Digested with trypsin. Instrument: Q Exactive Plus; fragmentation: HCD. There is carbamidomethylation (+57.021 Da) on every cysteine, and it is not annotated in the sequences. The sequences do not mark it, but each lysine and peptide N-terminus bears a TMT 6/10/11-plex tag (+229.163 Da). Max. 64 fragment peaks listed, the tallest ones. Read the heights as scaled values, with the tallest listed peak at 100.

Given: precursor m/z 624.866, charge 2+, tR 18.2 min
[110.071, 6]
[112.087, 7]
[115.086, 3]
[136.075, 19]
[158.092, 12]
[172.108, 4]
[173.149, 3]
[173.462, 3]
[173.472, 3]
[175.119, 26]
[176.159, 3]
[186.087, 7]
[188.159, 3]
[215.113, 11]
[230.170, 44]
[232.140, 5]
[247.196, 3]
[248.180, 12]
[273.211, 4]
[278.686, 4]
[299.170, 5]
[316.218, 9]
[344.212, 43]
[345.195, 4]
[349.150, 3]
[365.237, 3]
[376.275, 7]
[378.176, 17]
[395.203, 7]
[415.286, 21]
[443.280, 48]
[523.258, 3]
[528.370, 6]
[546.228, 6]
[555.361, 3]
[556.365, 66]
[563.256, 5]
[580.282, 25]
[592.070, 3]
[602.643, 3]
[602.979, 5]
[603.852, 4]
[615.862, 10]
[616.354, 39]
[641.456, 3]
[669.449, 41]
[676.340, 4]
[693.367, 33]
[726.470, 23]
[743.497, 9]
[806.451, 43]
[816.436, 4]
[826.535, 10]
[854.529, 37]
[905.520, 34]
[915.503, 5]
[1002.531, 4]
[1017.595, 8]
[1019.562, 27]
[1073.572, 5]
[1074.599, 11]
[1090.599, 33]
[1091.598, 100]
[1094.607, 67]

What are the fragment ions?
556.365 b3; 443.280 b2; 230.170 tag ion; 806.451 y7; 344.212 b1; 669.449 b4; 616.354 precursor-NH3++; 854.529 b6; 905.520 y8; 693.367 y6; 175.119 y1; 580.282 y5; 726.470 b5; 415.286 a2; 136.075 imm(Y); 378.176 y3-NH3; 158.092 y1-NH3; 215.113 y2-NH3; 615.862 precursor-H2O++; 826.535 a6; 316.218 a1; 1017.595 b7; 186.087 int GQ; 112.087 imm(R-NH3); 395.203 y3; 528.370 a3; 563.256 y5-NH3; 232.140 y2; 299.170 int IGQ; 676.340 y6-NH3; 641.456 a4; 523.258 y4; 349.150 int GQY

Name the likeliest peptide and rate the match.
NVIIGQYGR, 99%

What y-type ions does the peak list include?
y1, y2, y3, y4, y5, y6, y7 and y8.

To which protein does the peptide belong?
Glucose-6-phosphate 1-dehydrogenase (CTHT_0057650, G0SCL4, Chaetomium thermophilum), residues 289 to 297.